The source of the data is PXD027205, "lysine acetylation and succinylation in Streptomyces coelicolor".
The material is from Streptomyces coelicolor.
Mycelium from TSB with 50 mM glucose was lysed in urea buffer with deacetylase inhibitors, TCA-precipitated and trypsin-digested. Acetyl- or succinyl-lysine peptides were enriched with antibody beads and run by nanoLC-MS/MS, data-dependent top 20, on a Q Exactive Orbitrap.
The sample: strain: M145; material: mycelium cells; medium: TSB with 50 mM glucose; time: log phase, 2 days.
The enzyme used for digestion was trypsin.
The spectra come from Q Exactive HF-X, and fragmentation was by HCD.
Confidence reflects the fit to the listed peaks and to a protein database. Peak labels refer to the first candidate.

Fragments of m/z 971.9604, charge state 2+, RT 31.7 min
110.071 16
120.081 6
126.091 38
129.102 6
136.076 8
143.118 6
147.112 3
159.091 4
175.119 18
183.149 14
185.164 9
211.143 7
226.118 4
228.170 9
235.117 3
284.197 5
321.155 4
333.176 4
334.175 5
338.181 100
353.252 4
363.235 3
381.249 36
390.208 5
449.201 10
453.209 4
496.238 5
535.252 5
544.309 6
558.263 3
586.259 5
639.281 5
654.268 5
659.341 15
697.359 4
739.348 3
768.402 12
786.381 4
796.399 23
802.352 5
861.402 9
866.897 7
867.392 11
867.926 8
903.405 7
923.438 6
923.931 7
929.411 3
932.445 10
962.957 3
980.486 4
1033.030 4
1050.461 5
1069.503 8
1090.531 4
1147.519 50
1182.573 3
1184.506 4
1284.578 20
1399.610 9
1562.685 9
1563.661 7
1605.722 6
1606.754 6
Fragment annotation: 175.119 y1 +R, 338.181 y2 +Y, 453.209 y3 +D, 639.281 y4 +W, 802.352 y5 +Y, 903.405 y6 +T, 1050.461 y7 +F, 1147.519 y8 +P, 1284.578 y9 +H, 1399.610 y10 +D, 1562.685 y11 +Y, 866.897 y12^2 +K[Acetyl], 923.438 y13^2 +L, 211.143 b2 +PL, 381.249 b3 +K[Acetyl], 544.309 b4 +Y, 659.341 b5 +D, 796.399 b6 +H, 1605.722 b12, 321.155 y2-NH3, 363.235 b3-H2O, 183.149 a2, 353.252 a3, 768.402 a6, 962.957 parent-H2O^2, 235.117 int HP, 284.197 int LK[Acetyl], 334.175 int K[Acetyl]Y, 449.201 int K[Acetyl]YD, 586.259 int K[Acetyl]YDH, 110.071 Imm-H, 120.081 Imm-F, 126.091 Imm-K(ac)-NH3, 136.076 Imm-Y, 143.118 Imm-K(ac), 159.091 Imm-W, 867.392 y12^2 M+1
Leading candidate: PLK[Acetyl]YDHPFTYWDYR, probability 99%
Chemical formula: C95H123N21O24; Mass error: +0.6 ppm; Backbone bonds with an ion: 13 of 13; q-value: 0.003; Stretches of unproven order: none